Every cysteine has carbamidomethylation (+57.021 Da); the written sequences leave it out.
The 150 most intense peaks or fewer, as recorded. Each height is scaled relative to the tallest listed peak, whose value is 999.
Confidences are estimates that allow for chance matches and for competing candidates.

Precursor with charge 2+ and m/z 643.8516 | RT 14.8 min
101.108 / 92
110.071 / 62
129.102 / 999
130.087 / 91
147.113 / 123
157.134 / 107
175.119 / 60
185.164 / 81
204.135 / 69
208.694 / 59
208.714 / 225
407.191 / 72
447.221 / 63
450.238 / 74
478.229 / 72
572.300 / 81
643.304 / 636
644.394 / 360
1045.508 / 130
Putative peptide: KIEIQEVNEGK (fairly high, 90%)
Precursor mass error: +0.7 ppm
Explained intensity: 45%
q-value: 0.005
Protein's organism: Homo sapiens
Observed mass: 1285.689 Da
Annotation:
101.108  a_1
129.102  y_1-H2O
130.087  y_1-NH3
147.113  y_1
204.135  y_2
447.221  y_4
1045.508  y_9

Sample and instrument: The sample was sourced from Homo sapiens. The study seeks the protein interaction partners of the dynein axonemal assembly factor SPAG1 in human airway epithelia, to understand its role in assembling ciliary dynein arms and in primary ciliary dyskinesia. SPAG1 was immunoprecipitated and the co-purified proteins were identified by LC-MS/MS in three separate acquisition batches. The protein sample was treated with trypsin for digestion. Measured on Q Exactive HF (HCD).